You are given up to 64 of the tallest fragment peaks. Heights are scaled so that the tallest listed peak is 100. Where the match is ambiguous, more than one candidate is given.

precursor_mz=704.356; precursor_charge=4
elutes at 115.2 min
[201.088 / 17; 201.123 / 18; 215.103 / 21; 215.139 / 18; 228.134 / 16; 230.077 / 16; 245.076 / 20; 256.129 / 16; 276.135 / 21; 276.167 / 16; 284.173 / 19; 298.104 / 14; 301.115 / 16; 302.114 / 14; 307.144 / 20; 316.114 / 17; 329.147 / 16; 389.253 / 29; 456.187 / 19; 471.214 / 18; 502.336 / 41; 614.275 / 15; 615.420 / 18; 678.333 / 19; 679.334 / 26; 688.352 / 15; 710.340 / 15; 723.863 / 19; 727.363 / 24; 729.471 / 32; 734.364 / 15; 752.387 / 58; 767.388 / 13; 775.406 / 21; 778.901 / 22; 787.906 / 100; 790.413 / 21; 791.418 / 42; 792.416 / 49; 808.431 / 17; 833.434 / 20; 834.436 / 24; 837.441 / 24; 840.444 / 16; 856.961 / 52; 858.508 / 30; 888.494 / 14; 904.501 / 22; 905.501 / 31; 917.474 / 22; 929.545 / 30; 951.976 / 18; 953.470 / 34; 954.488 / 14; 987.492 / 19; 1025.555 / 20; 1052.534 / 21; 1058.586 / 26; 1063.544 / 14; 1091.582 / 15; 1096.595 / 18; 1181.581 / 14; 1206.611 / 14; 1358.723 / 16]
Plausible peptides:
1) DVDEDNTVTIPSAVYVAHLYHQISK, probability 0.90
Modifications: none
Calculated mass: 2813.3872 Da
Protein's organism: Mus musculus
Stretches of unproven order: D1-V2, D3-I10, S12-V14, Y15-V16, Y20-K25
Peak labels: y6 (775.406), y7 +L (888.494), y8 +H (1025.555), y9 +A (1096.595), y11 +YV (1358.723), y14++ +SAV (808.431), y15++ +P (856.961), b2 +DV (215.103), y16-H2O++ (904.501)
Likely also present: ALINADELANDVAGAEALLDRHQEHK, charge 4, m/z 704.11; its peaks: y2 (284.173), y5 (678.333), b7 (727.363), y6 (834.436), b8 (840.444)

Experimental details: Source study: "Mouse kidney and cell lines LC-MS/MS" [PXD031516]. The specimen is from Mus musculus. Recorded for this sample: genotype: wild type. Protease: trypsin. Fragmentation: HCD.